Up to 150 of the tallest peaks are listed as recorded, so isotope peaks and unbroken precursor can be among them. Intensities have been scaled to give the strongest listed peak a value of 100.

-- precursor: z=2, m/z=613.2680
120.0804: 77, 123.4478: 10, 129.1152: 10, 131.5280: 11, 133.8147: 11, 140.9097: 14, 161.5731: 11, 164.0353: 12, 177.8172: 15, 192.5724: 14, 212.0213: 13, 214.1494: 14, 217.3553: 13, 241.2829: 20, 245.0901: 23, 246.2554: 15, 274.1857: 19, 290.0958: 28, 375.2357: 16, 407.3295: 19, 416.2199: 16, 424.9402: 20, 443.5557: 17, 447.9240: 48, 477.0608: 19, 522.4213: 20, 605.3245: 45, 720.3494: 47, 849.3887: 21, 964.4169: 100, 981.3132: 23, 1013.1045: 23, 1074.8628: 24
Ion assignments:
  120.0804 imm F
  245.0901 b2-NH3
  274.1857 y2
  375.2357 y3
  605.3245 y5
  720.3494 y6
  849.3887 y7
  964.4169 y8
Proposed peptides:
  FNDEDTETVR 0.99
PTMs: none | Elemental formula: C50H76N14O22 | Calculated mass: 1224.5259 Da | Matched intensity: 44% | Bond coverage: 6 of 9 | Measured neutral mass: 1224.521 Da | Residues whose order the peaks leave open: F1-N2, T6-E7, V9-R10

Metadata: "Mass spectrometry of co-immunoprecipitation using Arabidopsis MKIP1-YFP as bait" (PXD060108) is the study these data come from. Sampled organism(s): Arabidopsis thaliana. Experimental condition: strain: Col-0; extract: anti-YFP co-immunoprecipitate. Proteins were digested with trypsin. Instrument for these spectra: Q Exactive. These are deconvoluted peaks, so an ion of higher charge, the precursor included, can appear at its 1+ m/z.